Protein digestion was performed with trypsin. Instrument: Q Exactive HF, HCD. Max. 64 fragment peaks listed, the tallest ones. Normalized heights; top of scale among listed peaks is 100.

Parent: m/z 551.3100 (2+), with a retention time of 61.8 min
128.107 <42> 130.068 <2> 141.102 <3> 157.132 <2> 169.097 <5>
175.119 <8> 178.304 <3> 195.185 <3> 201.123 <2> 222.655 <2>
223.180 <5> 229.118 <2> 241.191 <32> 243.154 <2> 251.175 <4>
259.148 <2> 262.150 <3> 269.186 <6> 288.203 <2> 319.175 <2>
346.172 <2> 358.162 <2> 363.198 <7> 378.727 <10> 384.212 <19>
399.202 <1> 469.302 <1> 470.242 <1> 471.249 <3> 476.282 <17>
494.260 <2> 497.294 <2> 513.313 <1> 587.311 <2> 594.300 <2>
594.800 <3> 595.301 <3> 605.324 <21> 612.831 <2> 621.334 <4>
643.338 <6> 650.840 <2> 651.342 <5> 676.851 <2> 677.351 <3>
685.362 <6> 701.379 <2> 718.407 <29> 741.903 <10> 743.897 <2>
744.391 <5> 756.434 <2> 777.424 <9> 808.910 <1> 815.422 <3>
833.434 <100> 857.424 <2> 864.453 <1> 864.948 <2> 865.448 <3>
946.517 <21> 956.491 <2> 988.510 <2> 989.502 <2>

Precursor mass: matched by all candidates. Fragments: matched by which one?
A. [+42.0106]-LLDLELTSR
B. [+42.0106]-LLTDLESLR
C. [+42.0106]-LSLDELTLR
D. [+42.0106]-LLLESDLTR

A, sequence [+42.0106]-LLDLELTSR. b and y ion matches: 11 for A, 5 for B, 4 for C and 4 for D.

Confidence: probable, 85%
Matched peaks:
128.107 a1+
175.119 y1+
201.123 int. LD-CO
229.118 int. LD
241.191 a2+
251.175 b2-H2O+
262.150 y2+
269.186 b2+
346.172 y3-NH3+
358.162 int. DLE
363.198 y3+
384.212 b3+
469.302 a4+
476.282 y4+
497.294 b4+
587.311 y5-H2O+
605.324 y5+
701.379 y6-NH3+
718.407 y6+
815.422 y7-H2O+
833.434 y7+
946.517 y8+